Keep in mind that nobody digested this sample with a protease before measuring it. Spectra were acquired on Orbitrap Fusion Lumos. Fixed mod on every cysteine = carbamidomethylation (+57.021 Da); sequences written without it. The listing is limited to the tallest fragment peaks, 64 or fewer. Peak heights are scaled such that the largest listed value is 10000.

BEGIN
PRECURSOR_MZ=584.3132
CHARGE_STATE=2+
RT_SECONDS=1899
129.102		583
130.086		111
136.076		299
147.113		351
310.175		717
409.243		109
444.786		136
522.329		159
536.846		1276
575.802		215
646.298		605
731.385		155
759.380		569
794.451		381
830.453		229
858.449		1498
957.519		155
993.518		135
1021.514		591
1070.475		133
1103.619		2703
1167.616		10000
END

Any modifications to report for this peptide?
Yes. To report: oxidation on M3.

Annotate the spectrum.
y1 +K (147.113), y2 +Y (310.175), y3 +V (409.243), y4 +I (522.329), b5 (646.298), b6 +I (759.380), b7 +V (858.449), b8 +Y (1021.514), y1-H2O (129.102), y1-NH3 (130.086), b7-CH4SO (794.451), b8-CH4SO (957.519), a6 (731.385), a7 (830.453), a8 (993.518), precursor-NH3^2 (575.802), precursor (1167.616), imm Y (136.076)

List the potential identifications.
RVM(+15.99)QDIVYK
Confidence: very strong, 99%

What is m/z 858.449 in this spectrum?
m/z 858.449 corresponds to b7, i.e. the first 7 residues (RVMQDIV), charge 1+.

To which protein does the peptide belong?
Polycomb group RING finger protein 1 (PCGF1, Q9BSM1), residues 102 to 110.

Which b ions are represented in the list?
b5, b6, b7 and b8.

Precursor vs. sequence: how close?
The calculated m/z equals 584.3132; accordingly, the error equals +0.1 ppm.